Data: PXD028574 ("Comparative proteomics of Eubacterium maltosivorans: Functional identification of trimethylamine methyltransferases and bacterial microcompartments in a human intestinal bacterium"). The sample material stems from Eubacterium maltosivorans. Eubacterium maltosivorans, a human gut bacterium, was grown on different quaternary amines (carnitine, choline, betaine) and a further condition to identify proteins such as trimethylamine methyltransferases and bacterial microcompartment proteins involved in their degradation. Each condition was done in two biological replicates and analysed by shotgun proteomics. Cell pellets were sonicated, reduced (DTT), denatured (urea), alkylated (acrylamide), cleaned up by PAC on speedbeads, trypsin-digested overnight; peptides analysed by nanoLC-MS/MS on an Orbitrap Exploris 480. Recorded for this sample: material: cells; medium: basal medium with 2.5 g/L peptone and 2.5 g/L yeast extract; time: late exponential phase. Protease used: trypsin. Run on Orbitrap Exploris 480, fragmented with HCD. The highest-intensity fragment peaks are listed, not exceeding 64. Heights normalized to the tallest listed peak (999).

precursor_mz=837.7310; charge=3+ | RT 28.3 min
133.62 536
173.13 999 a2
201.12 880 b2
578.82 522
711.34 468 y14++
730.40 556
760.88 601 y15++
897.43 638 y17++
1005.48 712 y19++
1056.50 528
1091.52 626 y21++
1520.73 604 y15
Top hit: SLEATDTSWVAGEAPAREFACTAK
Estimated confidence: 0.90
PTMs: none; Formula: C108H167N29O38S; Precursor error: -1.4 ppm; Cleavages seen: 6 of 23; Species: Eubacterium maltosivorans; Order not fixed by the main ion series: S1-L2, A4-T5, D6-T7, S8-W9, A11-K24